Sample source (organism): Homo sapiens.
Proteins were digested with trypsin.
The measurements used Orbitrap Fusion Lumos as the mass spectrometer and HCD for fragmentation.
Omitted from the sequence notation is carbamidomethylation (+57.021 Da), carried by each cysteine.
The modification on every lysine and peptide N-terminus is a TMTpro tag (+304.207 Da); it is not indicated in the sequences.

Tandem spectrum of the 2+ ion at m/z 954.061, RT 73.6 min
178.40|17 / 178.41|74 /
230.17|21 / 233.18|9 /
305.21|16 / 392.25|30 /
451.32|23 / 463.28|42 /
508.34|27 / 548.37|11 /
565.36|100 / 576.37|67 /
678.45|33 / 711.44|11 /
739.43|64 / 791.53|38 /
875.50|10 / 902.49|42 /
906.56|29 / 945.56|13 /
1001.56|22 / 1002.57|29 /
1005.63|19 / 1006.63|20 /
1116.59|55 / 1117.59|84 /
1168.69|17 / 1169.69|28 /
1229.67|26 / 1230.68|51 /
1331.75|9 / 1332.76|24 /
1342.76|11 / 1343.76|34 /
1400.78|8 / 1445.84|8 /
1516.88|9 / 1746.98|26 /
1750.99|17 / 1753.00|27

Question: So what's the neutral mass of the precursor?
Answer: Take the m/z, subtract 1.00728, multiply what remains by 2, and you get 1906.107 Da.

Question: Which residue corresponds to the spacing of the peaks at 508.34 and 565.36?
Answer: It works out to 57.02, which fits glycine (G) (residue mass 57.02).

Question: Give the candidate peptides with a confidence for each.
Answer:
1. SALYYVDLIGGK (confidence 99%)

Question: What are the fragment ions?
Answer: whole tag 305.21, b1 392.25, y1 451.32, b2 463.28, y2 508.34, a3 548.37, y3 565.36, b3 576.37, y4 678.45, a4 711.44, b4 739.43, y5 791.53, b5 902.49, y6 906.56, b6 1001.56, y7 1005.63, y7 M+1 1006.63, b7 1116.59, y8 1168.69, b8 1229.67, y9 1331.75, b9 1342.76